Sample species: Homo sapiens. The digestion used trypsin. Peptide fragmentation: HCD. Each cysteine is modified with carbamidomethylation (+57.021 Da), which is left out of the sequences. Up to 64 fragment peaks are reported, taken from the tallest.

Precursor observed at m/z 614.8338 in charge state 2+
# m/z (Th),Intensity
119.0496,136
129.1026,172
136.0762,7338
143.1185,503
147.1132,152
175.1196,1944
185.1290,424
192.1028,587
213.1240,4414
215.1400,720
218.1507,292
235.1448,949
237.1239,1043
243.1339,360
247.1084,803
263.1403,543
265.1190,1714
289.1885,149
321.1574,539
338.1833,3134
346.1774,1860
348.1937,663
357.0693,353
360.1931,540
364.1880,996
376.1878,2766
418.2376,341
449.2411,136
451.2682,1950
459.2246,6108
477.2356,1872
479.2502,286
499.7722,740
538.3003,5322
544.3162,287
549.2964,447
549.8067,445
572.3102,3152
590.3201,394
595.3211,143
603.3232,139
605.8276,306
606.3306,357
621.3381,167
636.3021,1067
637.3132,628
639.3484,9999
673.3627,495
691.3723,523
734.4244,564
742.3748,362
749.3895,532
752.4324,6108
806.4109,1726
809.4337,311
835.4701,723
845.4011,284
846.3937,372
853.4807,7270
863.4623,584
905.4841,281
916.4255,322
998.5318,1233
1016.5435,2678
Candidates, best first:
#1 [+42.0106]-AVYTLTSLYR (prob. 0.99)
Monoisotopic mass: 1227.6499 Da | Error: +2.5 ppm | Matched intensity: 88% | Species: Homo sapiens | Residues the ladder does not order: A1-V2
Peak assignments:
175.1196 y1
338.1833 y2
451.2682 y3
538.3003 y4
639.3484 y5
752.4324 y6
853.4807 y7
1016.5435 y8
213.1240 b2
376.1878 b3
477.2356 b4
590.3201 b5
691.3723 b6
321.1574 y2-NH3
621.3381 y5-H2O
734.4244 y6-H2O
835.4701 y7-H2O
418.2376 y7-H2O++
998.5318 y8-H2O
499.7722 y8-H2O++
459.2246 b4-H2O
572.3102 b5-H2O
673.3627 b6-H2O
185.1290 a2
348.1937 a3
449.2411 a4
605.8276 p-H2O++
215.1400 int TL
235.1448 int VY-CO
237.1239 int YT-CO
247.1084 int YT-H2O
263.1403 int VY
265.1190 int YT
346.1774 int VYT-H2O
364.1880 int VYT
479.2502 int YTLT
136.0762 immonium Y
606.3306 p-H2O++ M+1